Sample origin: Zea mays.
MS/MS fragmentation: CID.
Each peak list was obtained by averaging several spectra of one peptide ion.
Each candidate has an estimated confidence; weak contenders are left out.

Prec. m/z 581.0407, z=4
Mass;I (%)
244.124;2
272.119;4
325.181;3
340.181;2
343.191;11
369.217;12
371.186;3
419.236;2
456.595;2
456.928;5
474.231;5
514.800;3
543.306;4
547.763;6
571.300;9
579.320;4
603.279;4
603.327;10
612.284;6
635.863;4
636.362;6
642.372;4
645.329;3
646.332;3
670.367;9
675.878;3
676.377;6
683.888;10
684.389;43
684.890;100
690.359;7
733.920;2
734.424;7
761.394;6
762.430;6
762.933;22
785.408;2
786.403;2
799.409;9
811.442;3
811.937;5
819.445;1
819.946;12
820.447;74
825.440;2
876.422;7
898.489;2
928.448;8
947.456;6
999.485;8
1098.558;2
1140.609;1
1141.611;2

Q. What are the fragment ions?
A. {"369.217": "y3+", "603.327": "y5+", "690.359": "y6+", "761.394": "y7+", "876.422": "y8+", "947.456": "y9+", "474.231": "y9++", "547.763": "y10++", "612.284": "y11++", "571.300": "b5+", "670.367": "b6+", "799.409": "b7+", "928.448": "b8+", "999.485": "b9+", "1098.558": "b10+", "603.279": "y11-H2O++", "340.181": "b3-NH3+", "543.306": "a5+", "642.372": "a6+"}

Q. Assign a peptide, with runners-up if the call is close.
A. KIDDVVEEAVEFADASPHPPR - high

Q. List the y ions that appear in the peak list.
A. y3, y5, y6, y7, y8, y9, y10 and y11.

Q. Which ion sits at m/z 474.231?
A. The peak at m/z 474.231 belongs to y9++, i.e. the last 9 residues (ADASPHPPR), charge 2+.